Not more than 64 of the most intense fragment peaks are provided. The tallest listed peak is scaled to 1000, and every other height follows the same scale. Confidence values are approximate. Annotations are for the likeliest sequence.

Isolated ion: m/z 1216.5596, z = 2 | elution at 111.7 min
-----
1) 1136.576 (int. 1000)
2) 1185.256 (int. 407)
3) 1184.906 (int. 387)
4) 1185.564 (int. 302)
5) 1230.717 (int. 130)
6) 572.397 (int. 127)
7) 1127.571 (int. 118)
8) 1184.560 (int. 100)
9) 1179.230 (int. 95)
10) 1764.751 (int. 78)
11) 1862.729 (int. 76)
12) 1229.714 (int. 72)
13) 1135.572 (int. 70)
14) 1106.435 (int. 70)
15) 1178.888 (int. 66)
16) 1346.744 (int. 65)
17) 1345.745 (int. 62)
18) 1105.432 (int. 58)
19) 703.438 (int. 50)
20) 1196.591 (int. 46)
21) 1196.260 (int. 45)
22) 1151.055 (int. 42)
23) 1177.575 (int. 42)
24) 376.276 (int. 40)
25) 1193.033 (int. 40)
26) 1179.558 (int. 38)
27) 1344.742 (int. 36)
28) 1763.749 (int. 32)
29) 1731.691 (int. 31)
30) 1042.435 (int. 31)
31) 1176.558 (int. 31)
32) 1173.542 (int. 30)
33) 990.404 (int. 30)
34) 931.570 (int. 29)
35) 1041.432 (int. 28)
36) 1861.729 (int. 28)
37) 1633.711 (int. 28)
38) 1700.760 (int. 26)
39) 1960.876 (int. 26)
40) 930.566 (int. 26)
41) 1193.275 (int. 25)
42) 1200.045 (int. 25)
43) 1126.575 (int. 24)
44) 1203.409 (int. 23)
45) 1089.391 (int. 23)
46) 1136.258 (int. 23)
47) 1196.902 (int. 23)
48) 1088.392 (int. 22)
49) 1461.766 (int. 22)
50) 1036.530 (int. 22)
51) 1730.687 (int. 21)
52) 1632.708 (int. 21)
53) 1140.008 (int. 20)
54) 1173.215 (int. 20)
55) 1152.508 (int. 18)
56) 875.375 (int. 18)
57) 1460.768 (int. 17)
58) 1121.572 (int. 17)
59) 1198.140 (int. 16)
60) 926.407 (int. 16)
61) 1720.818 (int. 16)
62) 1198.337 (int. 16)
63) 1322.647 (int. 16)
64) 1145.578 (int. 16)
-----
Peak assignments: 376.28 is y1; 572.40 is y3; 703.44 is y4; 930.57 is y6; 1229.71 is y9; 1344.74 is y10; 1203.41 is b8; 875.38 is b6-H3PO4; 990.40 is b7-H3PO4; 1105.43 is b8-H3PO4; 1184.56 is parent-CH4SO++; 931.57 is y6 M+1; 1106.44 is b8-H3PO4 M+1
Call: [TMT6plex]-M[Oxidation]EENGS[Phospho]DDGLENIMPVK[TMT6plex] [fairly confident, 90%]
Protein's organism: Plasmodium falciparum
Neutral mass: 2431.105 Da
Residues the ladder does not order: M1-D7, G9-E11, N12-I13, P15-V16

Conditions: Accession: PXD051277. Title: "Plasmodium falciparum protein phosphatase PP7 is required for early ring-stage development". The material is from Plasmodium falciparum 3D7. The sample: strain: 3D7 DiCre PP7-HA:loxP; material: schizonts (saponin-lysed parasite pellet); medium: RPMI 1640 with Albumax II in human erythrocytes; extract: SMOAC phosphopeptide enrichment, basic reversed-phase fractionation; tmt channels: vehicle (DMSO) vs rapamycin-induced PP7 disruption, 5 each; fraction: fraction 4. The protease used was trypsin. Fragmentation by CID; spectra measured on Orbitrap Eclipse.